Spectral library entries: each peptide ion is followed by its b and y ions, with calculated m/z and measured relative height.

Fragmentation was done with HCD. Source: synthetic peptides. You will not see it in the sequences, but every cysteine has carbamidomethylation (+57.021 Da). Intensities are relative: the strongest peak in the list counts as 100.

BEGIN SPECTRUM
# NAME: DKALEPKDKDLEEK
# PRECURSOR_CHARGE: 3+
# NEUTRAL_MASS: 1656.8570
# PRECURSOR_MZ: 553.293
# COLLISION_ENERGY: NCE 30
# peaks
pico 147.113 intens. 9.8 "y1" / pico 244.129 intens. 15.2 "b2" /
pico 276.155 intens. 17.3 "y2" / pico 315.166 intens. 9.4 "b3" /
pico 381.206 intens. 2.0 "y6²⁺" / pico 405.198 intens. 1.5 "y3" /
pico 428.250 intens. 4.6 "b4" / pico 438.719 intens. 4.6 "y7²⁺" /
pico 449.237 intens. 2.2 "b8²⁺" / pico 502.767 intens. 2.5 "y8²⁺" /
pico 513.285 intens. 3.2 "b9²⁺" / pico 518.282 intens. 12.9 "y4" /
pico 551.293 intens. 77.2 "y9²⁺" / pico 557.293 intens. 13.3 "b5" /
pico 570.798 intens. 3.5 "b10²⁺" / pico 615.814 intens. 5.5 "y10²⁺" /
pico 627.340 intens. 1.4 "b11²⁺" / pico 633.309 intens. 5.6 "y5" /
pico 654.346 intens. 2.1 "b6" / pico 672.356 intens. 25.6 "y11²⁺" /
pico 691.862 intens. 11.8 "b12²⁺" / pico 707.875 intens. 100.0 "y12²⁺" /
pico 756.383 intens. 4.9 "b13²⁺" / pico 761.404 intens. 4.8 "y6" /
pico 771.922 intens. 1.1 "y13²⁺" / pico 782.441 intens. 1.7 "b7" /
pico 876.431 intens. 9.1 "y7" / pico 897.468 intens. 2.6 "b8" /
pico 1004.526 intens. 1.9 "y8" / pico 1101.579 intens. 6.2 "y9" /
pico 1140.589 intens. 0.9 "b10"
END SPECTRUM

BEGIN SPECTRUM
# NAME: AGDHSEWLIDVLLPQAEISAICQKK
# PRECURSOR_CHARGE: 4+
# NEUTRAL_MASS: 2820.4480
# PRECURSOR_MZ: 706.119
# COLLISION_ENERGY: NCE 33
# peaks
pico 147.113 intens. 6.8 "y1" / pico 392.156 intens. 5.3 "b7²⁺" /
pico 448.698 intens. 13.0 "b8²⁺" / pico 458.247 intens. 4.1 "y12³⁺" /
pico 505.241 intens. 7.3 "b9²⁺" / pico 562.754 intens. 16.5 "b10²⁺" /
pico 597.226 intens. 5.9 "b6" / pico 638.340 intens. 4.1 "y11²⁺" /
pico 686.866 intens. 100.0 "y12²⁺" / pico 743.408 intens. 26.0 "y13²⁺" /
pico 783.306 intens. 22.9 "b7" / pico 799.950 intens. 7.5 "y14²⁺" /
pico 834.450 intens. 13.3 "y7" / pico 849.485 intens. 5.8 "y15²⁺" /
pico 896.390 intens. 40.2 "b8" / pico 906.998 intens. 5.7 "y16²⁺" /
pico 947.534 intens. 7.4 "y8" / pico 1009.474 intens. 9.3 "b9" /
pico 1076.577 intens. 8.1 "y9" / pico 1124.501 intens. 17.2 "b10" /
pico 1147.614 intens. 10.5 "y10" / pico 1223.569 intens. 3.5 "b11" /
pico 1372.725 intens. 17.1 "y12"
END SPECTRUM

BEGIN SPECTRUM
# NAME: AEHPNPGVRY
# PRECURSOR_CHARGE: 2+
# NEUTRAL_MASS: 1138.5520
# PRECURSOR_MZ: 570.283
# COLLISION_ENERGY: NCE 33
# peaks
pico 182.081 intens. 0.7 "y1" / pico 201.087 intens. 1.3 "b2" /
pico 296.166 intens. 0.5 "y5²⁺" / pico 338.146 intens. 37.0 "b3" /
pico 353.188 intens. 0.3 "y6²⁺" / pico 401.714 intens. 5.4 "y7²⁺" /
pico 435.199 intens. 0.4 "b4" / pico 437.251 intens. 0.5 "y3" /
pico 470.243 intens. 26.1 "y8²⁺" / pico 479.746 intens. 1.1 "b9²⁺" /
pico 494.272 intens. 0.8 "y4" / pico 534.765 intens. 1.7 "y9²⁺" /
pico 549.242 intens. 2.9 "b5" / pico 591.325 intens. 14.5 "y5" /
pico 703.316 intens. 0.4 "b7" / pico 705.368 intens. 7.2 "y6" /
pico 802.421 intens. 100.0 "y7" / pico 939.480 intens. 3.6 "y8" /
pico 1068.522 intens. 0.3 "y9"
END SPECTRUM

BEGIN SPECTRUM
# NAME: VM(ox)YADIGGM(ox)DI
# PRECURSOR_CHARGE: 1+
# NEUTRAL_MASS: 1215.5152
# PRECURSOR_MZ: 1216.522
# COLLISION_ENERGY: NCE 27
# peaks
pico 247.111 intens. 36.3 "b2" / pico 410.174 intens. 42.4 "b3" /
pico 481.212 intens. 16.1 "b4" / pico 508.207 intens. 43.6 "y5" /
pico 596.238 intens. 100.0 "b5" / pico 621.291 intens. 73.3 "y6" /
pico 709.323 intens. 72.4 "b6" / pico 736.318 intens. 42.9 "y7" /
pico 766.344 intens. 20.5 "b7" / pico 807.355 intens. 28.9 "y8" /
pico 970.401 intens. 50.5 "b9" / pico 970.419 intens. 50.5 "y9" /
pico 1085.428 intens. 24.4 "b10"
END SPECTRUM

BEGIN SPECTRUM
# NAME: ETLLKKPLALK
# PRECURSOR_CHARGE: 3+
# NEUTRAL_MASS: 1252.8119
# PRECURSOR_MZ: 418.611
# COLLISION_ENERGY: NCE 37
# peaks
pico 147.113 intens. 93.8 "y1" / pico 231.098 intens. 12.1 "b2" /
pico 260.197 intens. 54.2 "y2" / pico 271.189 intens. 24.8 "y5²⁺" /
pico 331.234 intens. 66.2 "y3" / pico 335.237 intens. 7.2 "y6²⁺" /
pico 344.182 intens. 3.1 "b3" / pico 399.284 intens. 14.9 "y7²⁺" /
pico 444.318 intens. 32.8 "y4" / pico 455.826 intens. 11.1 "y8²⁺" /
pico 512.368 intens. 3.3 "y9²⁺" / pico 541.371 intens. 100.0 "y5" /
pico 562.892 intens. 0.9 "y10²⁺" / pico 669.466 intens. 33.3 "y6" /
pico 797.561 intens. 13.0 "y7" / pico 910.645 intens. 3.6 "y8"
END SPECTRUM

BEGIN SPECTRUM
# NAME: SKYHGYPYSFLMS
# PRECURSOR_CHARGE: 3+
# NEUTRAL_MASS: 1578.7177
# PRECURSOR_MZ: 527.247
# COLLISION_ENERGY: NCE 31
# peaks
pico 106.050 intens. 79.5 "y1" / pico 216.134 intens. 1.7 "b2" /
pico 237.090 intens. 68.9 "y2" / pico 287.143 intens. 2.3 "b5²⁺" /
pico 368.674 intens. 7.3 "b6²⁺" / pico 417.201 intens. 7.9 "b7²⁺" /
pico 498.732 intens. 19.5 "b8²⁺" / pico 516.257 intens. 10.0 "b4" /
pico 542.248 intens. 58.7 "b9²⁺" / pico 573.278 intens. 12.0 "b5" /
pico 615.783 intens. 100.0 "b10²⁺" / pico 672.325 intens. 36.0 "b11²⁺" /
pico 736.341 intens. 34.9 "b6" / pico 833.394 intens. 8.2 "b7" /
pico 996.457 intens. 16.7 "b8" / pico 1083.489 intens. 33.2 "b9" /
pico 1230.558 intens. 50.4 "b10" / pico 1343.642 intens. 7.7 "b11"
END SPECTRUM

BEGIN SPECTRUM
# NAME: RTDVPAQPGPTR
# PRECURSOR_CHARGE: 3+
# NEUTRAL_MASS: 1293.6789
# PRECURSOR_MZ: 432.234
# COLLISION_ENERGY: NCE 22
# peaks
pico 175.119 intens. 0.6 "y1" / pico 187.113 intens. 0.4 "y3²⁺" /
pico 215.624 intens. 0.7 "y4²⁺" / pico 236.629 intens. 0.4 "b4²⁺" /
pico 258.156 intens. 0.1 "b2" / pico 264.150 intens. 33.0 "y5²⁺" /
pico 276.167 intens. 0.2 "y2" / pico 285.156 intens. 31.0 "b5²⁺" /
pico 320.674 intens. 14.2 "b6²⁺" / pico 328.180 intens. 0.6 "y6²⁺" /
pico 373.183 intens. 3.4 "b3" / pico 373.219 intens. 2.6 "y3" /
pico 384.704 intens. 4.0 "b7²⁺" / pico 412.225 intens. 1.3 "y8²⁺" /
pico 430.241 intens. 6.1 "y4" / pico 433.230 intens. 0.3 "b8²⁺" /
pico 461.741 intens. 0.2 "b9²⁺" / pico 472.251 intens. 48.4 "b4" /
pico 510.267 intens. 1.0 "b10²⁺" / pico 527.294 intens. 100.0 "y5" /
pico 560.791 intens. 0.2 "b11²⁺" / pico 569.304 intens. 0.2 "b5" /
pico 640.341 intens. 31.3 "b6" / pico 655.352 intens. 2.0 "y6" /
pico 726.389 intens. 0.8 "y7" / pico 768.400 intens. 14.1 "b7" /
pico 823.442 intens. 0.1 "y8"
END SPECTRUM

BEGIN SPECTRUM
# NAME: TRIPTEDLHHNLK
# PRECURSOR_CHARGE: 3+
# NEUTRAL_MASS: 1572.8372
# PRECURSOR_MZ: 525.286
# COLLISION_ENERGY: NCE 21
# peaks
pico 147.113 intens. 23.5 "y1" / pico 324.682 intens. 24.2 "y5²⁺" /
pico 381.224 intens. 100.0 "y6²⁺" / pico 438.738 intens. 12.8 "y7²⁺" /
pico 511.299 intens. 23.5 "y4" / pico 532.280 intens. 16.7 "b9²⁺" /
pico 600.810 intens. 12.7 "b10²⁺" / pico 648.358 intens. 18.6 "y5" /
pico 657.831 intens. 20.5 "b11²⁺" / pico 658.852 intens. 14.6 "y11²⁺" /
pico 698.383 intens. 9.3 "b6" / pico 714.373 intens. 46.7 "b12²⁺" /
pico 813.410 intens. 61.1 "b7" / pico 926.494 intens. 14.8 "b8"
END SPECTRUM

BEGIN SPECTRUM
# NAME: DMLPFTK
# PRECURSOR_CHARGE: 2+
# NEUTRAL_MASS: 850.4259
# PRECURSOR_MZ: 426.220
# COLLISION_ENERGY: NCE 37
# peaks
pico 147.113 intens. 45.8 "y1" / pico 246.644 intens. 6.5 "y4²⁺" /
pico 247.075 intens. 46.7 "b2" / pico 248.160 intens. 100.0 "y2" /
pico 395.229 intens. 38.5 "y3" / pico 492.282 intens. 90.8 "y4" /
pico 605.366 intens. 21.5 "y5"
END SPECTRUM